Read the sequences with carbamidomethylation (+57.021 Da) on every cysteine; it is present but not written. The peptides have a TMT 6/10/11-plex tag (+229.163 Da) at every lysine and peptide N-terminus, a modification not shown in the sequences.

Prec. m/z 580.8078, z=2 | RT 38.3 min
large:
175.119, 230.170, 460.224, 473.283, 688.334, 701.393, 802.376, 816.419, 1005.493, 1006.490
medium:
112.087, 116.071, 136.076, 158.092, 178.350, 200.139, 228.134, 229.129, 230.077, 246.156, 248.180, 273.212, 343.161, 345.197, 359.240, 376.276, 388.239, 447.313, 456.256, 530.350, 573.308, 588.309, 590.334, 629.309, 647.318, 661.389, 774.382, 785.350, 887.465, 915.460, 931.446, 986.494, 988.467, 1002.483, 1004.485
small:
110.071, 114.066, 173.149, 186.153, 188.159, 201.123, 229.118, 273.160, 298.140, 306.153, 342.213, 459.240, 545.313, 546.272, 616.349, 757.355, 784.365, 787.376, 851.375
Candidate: DDIDNIAR 99%
Elemental formula: C45[13C]4H82N13[15N]O18; Calculated monoisotopic mass: 1159.6036 Da; Mass error: -2.2 ppm; Cleavages seen: 7 of 7; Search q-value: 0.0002
Assigned peaks:
* 175.119 = y1
* 246.156 = y2
* 359.240 = y3
* 473.283 = y4
* 588.309 = y5
* 701.393 = y6
* 816.419 = y7
* 345.197 = b1
* 460.224 = b2
* 573.308 = b3
* 688.334 = b4
* 802.376 = b5
* 915.460 = b6
* 986.494 = b7
* 158.092 = y1-NH3
* 229.129 = y2-NH3
* 342.213 = y3-NH3
* 456.256 = y4-NH3
* 784.365 = b5-H2O
* 785.350 = b5-NH3
* 545.313 = a3
* 774.382 = a5
* 887.465 = a6
* 200.139 = internal NI-CO
* 201.123 = internal DI-CO
* 228.134 = internal NI
* 229.118 = internal DI
* 230.077 = internal DN
* 343.161 = internal IDN
* 112.087 = imm. R-NH3
* 230.170 = whole tag

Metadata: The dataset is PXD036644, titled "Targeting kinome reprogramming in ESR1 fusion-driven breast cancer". The study covers Homo sapiens and Mus musculus. Sample conditions: material: patient-derived xenograft tumor; clinical group: ER-positive breast cancer; fraction: 05. Digestion of the proteins employed trypsin. Acquisition details: instrument LTQ Orbitrap, fragmentation HCD.